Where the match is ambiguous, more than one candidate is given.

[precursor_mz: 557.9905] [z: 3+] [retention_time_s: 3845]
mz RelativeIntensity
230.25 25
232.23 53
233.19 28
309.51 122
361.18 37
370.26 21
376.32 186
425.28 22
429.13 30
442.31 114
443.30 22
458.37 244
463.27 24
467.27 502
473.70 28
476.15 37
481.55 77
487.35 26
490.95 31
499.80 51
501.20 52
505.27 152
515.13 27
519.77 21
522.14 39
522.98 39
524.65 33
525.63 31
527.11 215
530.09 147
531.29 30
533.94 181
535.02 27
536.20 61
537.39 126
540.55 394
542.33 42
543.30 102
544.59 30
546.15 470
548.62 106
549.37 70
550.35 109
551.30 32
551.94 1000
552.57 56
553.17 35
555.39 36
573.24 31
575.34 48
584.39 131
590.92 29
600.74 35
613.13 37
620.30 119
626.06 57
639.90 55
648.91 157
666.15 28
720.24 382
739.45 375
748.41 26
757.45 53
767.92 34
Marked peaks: 376.32 is y1; 442.31 is b2; 443.30 is b2 isotope; 458.37 is y6-H2O(2+); 467.27 is y6(2+); 505.27 is y2; 527.11 is b8(2+); 537.39 is b3-H2O; 550.35 is y8-H2O(2+); 551.94 is prec-H2O(3+); 555.39 is b3; 584.39 is b9(2+); 620.30 is y3; 648.91 is b10(2+); 739.45 is b5
Possible identities: {"(+229.16)-LVLPSPDTDEK(+229.16)": "very strong, 99%"}
Molecular formula: C69[13C]8H128N14[15N]2O24 | Cleavages seen: 6 of 10 | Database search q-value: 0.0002 | Stretches of unproven order: L1-V2, P4-S5, P6-T8

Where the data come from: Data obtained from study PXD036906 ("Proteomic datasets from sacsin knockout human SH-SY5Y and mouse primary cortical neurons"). Sampled organism(s): Mus musculus. Peptides were produced with trypsin as the protease. MS2 fragmentation method: CID. Expect fragment mass errors of up to 0.5 m/z.